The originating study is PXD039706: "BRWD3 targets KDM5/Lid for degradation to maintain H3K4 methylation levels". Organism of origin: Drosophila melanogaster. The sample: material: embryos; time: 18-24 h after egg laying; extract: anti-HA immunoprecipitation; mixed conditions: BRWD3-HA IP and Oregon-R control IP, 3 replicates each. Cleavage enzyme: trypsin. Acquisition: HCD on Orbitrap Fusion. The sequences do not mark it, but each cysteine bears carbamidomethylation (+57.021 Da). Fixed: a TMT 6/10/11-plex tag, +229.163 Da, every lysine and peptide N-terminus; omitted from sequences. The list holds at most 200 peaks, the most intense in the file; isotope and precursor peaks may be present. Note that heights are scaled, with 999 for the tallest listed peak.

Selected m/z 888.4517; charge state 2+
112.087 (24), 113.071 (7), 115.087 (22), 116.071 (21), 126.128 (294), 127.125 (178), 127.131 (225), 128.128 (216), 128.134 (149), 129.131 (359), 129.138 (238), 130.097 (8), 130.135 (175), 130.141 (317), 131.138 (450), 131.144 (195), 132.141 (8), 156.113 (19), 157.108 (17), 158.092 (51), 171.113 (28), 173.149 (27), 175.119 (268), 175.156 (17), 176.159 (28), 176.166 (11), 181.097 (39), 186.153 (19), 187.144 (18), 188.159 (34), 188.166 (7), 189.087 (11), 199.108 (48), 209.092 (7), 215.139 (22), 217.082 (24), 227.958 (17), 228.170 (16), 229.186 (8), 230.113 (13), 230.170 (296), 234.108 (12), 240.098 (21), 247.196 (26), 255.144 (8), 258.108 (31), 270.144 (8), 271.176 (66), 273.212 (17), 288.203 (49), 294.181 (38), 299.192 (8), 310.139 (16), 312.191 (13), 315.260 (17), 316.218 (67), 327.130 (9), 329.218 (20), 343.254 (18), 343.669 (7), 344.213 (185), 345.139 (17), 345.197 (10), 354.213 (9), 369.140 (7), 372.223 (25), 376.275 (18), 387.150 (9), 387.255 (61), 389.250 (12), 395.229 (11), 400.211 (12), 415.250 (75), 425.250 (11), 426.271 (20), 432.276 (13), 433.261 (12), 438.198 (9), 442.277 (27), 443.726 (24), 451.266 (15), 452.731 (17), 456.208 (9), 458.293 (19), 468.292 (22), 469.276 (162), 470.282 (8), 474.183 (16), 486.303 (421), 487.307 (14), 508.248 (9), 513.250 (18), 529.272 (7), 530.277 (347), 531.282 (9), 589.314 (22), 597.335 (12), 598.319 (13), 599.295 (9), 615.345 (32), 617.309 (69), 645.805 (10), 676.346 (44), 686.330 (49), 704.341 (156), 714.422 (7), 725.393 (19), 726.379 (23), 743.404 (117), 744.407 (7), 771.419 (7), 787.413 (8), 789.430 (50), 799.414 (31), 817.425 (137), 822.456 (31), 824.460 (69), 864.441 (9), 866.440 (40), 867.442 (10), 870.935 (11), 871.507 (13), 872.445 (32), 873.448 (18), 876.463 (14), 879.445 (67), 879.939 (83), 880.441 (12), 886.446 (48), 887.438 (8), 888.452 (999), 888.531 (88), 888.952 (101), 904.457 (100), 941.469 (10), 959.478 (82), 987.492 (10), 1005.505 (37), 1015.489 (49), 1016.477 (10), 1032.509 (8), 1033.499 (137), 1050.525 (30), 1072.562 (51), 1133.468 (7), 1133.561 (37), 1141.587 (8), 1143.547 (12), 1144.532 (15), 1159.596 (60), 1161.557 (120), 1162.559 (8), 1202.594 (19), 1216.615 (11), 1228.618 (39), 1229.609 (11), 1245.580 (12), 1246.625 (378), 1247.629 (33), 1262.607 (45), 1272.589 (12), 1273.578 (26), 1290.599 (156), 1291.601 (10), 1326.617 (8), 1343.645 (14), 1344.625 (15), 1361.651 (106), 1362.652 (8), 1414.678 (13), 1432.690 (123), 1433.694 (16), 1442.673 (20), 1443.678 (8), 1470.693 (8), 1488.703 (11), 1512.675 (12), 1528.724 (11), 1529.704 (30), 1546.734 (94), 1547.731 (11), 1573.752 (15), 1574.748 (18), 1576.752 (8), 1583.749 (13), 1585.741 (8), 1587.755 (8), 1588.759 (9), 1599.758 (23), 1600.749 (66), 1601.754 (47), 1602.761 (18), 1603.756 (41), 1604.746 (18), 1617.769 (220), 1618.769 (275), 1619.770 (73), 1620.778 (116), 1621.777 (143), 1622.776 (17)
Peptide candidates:
  NADSSLSEQEPTLR, almost certain, 99%
PTMs: only the fixed ones
Elemental formula: C70[13C]4H123N20[15N]O29
Calculated mass: 1774.8900 Da
Mass error: -0.7 ppm
Intensity explained: 79%
Backbone bonds with an ion: 13 of 13
From protein: Eukaryotic translation initiation factor 3 subunit I (eIF3i, O02195)
Observed mass: 1774.889 Da
Peak identities: 112.087 = Imm-R-NH3; 126.128 = reporter; 127.125 = reporter; 127.131 = reporter; 128.128 = reporter; 128.134 = reporter; 129.131 = reporter; 129.138 = reporter; 130.135 = reporter; 130.141 = reporter; 131.138 = reporter; 131.144 = reporter; 132.141 = reporter 13C; 157.108 = y1-H2O; 158.092 = y1-NH3; 171.113 = int. PT-CO; 175.119 = y1; 181.097 = int. PT-H2O; 187.144 = int. TL-CO; 189.087 = int. SE-CO; 199.108 = int. PT; 215.139 = int. TL; 217.082 = int. SE; 230.113 = int. EQ-CO; 230.170 = cleaved tag; 240.098 = int. EQ-H2O; 258.108 = int. EQ; 271.176 = y2-NH3; 288.203 = y2; 294.181 = int. PTL-H2O; 312.191 = int. PTL; 316.218 = a1; 327.130 = int. SEQ-H2O; 344.213 = b1; 345.139 = int. SEQ; 369.140 = int. EQE-H2O; 372.223 = y3-NH3; 387.150 = int. EQE; 387.255 = a2; 389.250 = y3; 415.250 = b2; 456.208 = int. QEPT; 468.292 = y4-H2O; 469.276 = y4-NH3; 470.282 = y4-NH3 13C; 474.183 = int. SEQE; 486.303 = y4; 487.307 = y4 13C; 513.250 = b3-NH3; 530.277 = b3; 531.282 = b3 13C; 589.314 = a4; 597.335 = y5-H2O; 598.319 = y5-NH3; 599.295 = b4-H2O; 615.345 = y5; 617.309 = b4; 676.346 = a5; 686.330 = b5-H2O; 704.341 = b5; 725.393 = y6-H2O; 726.379 = y6-NH3; 743.404 = y6; 744.407 = y6 13C; 789.430 = a6; 799.414 = b6-H2O; 817.425 = b6; 872.445 = y7; 873.448 = y7 13C; 876.463 = a7; 879.445 = prec-H2O++; 879.939 = prec-NH3++; 880.441 = prec-NH3++ 13C; 886.446 = b7-H2O; 888.452 = prec++; 888.952 = prec++ 13C; 904.457 = b7; 941.469 = y8-H2O; 959.478 = y8; 1005.505 = a8; 1015.489 = b8-H2O; 1016.477 = b8-NH3; 1033.499 = b8; 1072.562 = y9; 1133.561 = a9; 1141.587 = y10-H2O; 1143.547 = b9-H2O; 1144.532 = b9-NH3; 1159.596 = y10; 1161.557 = b9; 1162.559 = b9 13C; 1228.618 = y11-H2O; 1246.625 = y11; 1247.629 = y11 13C; 1262.607 = a10; 1272.589 = b10-H2O; 1273.578 = b10-NH3; 1290.599 = b10; 1291.601 = b10 13C; 1343.645 = y12-H2O; 1344.625 = y12-NH3; 1361.651 = y12; 1362.652 = y12 13C; 1414.678 = y13-H2O; 1432.690 = y13; 1433.694 = y13 13C; 1470.693 = b12-H2O; 1488.703 = b12